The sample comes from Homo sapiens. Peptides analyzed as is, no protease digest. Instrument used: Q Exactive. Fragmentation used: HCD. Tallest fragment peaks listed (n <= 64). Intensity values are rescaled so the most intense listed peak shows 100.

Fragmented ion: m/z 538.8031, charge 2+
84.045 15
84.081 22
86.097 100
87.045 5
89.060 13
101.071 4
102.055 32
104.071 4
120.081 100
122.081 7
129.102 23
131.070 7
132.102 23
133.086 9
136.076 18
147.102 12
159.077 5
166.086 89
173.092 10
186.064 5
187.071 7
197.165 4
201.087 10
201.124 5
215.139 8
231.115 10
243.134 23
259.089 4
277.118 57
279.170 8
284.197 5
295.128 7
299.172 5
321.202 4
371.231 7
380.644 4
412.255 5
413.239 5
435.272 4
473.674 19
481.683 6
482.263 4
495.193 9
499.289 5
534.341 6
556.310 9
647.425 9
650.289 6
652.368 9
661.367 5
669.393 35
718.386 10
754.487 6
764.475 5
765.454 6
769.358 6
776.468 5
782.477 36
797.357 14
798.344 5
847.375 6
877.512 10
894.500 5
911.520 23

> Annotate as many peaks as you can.
166.086 [y1], 295.128 [y2], 371.231 [b3], 499.289 [b4], 556.310 [b5], 669.393 [b6], 782.477 [b7], 911.520 [b8], 277.118 [y2-H2O], 482.263 [b4-NH3], 652.368 [b6-NH3], 765.454 [b7-NH3], 894.500 [b8-NH3], 754.487 [a7], 215.139 [int(EL-CO)], 243.134 [int(EL)], 284.197 [int(GLL)], 299.172 [int(LQG)], 412.255 [int(LQGL)], 413.239 [int(GLLE)], 84.045 [E-H2O immonium], 84.081 [K-NH3 immonium], 86.097 [L/I immonium], 101.071 [Q immonium], 102.055 [E immonium], 120.081 [F immonium]

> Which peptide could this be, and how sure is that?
{"KELQGLLEF": "almost certain"}

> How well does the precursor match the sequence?
Calculated m/z: 538.8030; error: +0.3 ppm.

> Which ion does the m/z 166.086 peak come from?
m/z 166.086 is y1: the last residue (F), charge 1+.

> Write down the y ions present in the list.
y1 and y2.